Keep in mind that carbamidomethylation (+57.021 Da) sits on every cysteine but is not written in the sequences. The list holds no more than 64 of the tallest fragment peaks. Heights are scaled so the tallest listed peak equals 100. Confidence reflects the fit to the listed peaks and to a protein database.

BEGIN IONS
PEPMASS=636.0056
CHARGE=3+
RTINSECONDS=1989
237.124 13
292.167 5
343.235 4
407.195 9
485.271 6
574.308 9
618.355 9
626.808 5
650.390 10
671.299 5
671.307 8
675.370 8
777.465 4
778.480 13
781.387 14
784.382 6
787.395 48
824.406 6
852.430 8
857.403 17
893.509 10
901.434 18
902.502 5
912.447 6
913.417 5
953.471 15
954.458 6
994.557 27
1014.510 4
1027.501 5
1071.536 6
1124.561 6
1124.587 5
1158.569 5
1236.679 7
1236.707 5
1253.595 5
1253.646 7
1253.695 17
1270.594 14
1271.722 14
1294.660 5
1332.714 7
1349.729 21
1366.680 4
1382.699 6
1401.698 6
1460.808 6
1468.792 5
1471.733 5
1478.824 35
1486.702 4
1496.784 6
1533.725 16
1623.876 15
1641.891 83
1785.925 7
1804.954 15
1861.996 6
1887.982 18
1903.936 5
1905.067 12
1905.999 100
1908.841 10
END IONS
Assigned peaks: y(5) at 650.390 | y(6) +K at 778.480 | y(7) +D at 893.509 | y(8) +T at 994.557 | y(10)^2 +LQ at 618.355 | y(12) +KD at 1478.824 | y(13) +Y at 1641.891 | y(14) +Y at 1804.954 | b(5) at 671.307 | b(6) +L at 784.382 | b(7) +Q at 912.447 | b(12) at 1533.725 | y(11)-H2O at 1332.714 | y(12)-H2O at 1460.808 | y(13)-H2O at 1623.876 | a(2) at 237.124 | prec at 1905.999 | int YKD at 407.195 | int KDLQ at 485.271
Best hit: TYYKDLQTDKYNLLK
P(correct): 99%
Mods: none | Precursor error: +3.5 ppm | Matched intensity: 49% | Bond coverage: 10 of 14 | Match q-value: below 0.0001 | Neutral mass: 1904.995 Da | Stretches of unproven order: K4-D5, Y11-N12, L13-K15

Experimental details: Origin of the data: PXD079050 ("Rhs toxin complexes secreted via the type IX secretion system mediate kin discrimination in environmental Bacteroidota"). Sampled organism(s): Chryseobacterium nematophagum. Sample conditions: material: culture supernatant (secreted proteins); time: overnight culture; extract: TCA precipitation. Protease: trypsin. Data were collected on timsTOF HT.